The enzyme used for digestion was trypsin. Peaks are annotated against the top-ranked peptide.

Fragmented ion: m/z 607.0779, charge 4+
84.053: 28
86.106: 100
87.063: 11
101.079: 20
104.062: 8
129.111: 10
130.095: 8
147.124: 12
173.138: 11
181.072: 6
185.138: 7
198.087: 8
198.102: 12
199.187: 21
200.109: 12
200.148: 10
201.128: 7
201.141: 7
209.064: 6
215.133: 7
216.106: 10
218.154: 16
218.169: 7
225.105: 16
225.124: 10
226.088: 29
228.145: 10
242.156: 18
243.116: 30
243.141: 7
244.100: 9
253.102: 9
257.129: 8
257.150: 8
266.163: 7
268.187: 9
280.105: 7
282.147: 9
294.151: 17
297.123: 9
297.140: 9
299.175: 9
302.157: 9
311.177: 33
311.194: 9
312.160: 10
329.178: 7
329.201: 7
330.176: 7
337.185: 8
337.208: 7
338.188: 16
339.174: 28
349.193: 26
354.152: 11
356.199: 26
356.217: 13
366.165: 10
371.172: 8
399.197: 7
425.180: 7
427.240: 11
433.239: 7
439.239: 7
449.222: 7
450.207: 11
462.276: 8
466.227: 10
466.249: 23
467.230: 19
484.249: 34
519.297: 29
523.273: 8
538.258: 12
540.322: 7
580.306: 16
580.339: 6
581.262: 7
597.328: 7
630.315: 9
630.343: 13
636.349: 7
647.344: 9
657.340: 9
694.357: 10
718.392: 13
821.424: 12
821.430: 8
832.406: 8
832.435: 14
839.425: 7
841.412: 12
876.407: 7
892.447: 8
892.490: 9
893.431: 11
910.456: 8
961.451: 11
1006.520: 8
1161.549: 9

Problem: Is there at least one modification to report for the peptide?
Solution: No, none to report.

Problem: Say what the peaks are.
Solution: y2 +AK = 218.154, y3 +M = 349.193, y4 +L = 462.276, y5 +G = 519.297, y6 +Q = 647.344, y7 +A = 718.392, y8 +N = 832.435, y9 +E = 961.451, y11 +SL = 1161.549, b2 +QN = 243.116, b3 +I = 356.199, b4 +Q = 484.249, b5 +L = 597.328, b7 +NQ = 839.425, b8 +A = 910.456, y2-NH3 = 201.128, y6-NH3 = 630.315, y12-H2O 2+ = 636.349, b2-H2O = 225.105, b2-NH3 = 226.088, b3-H2O = 338.188, b3-NH3 = 339.174, b4-H2O = 466.249, b4-NH3 = 467.230, b5-NH3 = 580.306, b6-NH3 = 694.357, b7-H2O = 821.424, b8-H2O = 892.447, b8-NH3 = 893.431, b9-NH3 = 1006.520, internal AQG = 257.129, internal QGL = 299.175, internal GLM = 302.157, internal IQS-H2O = 311.177, internal IQS = 329.178, internal NAQG = 371.172

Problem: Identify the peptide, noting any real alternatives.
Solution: QNIQLNQALIQSLENAQGLMAK (0.99)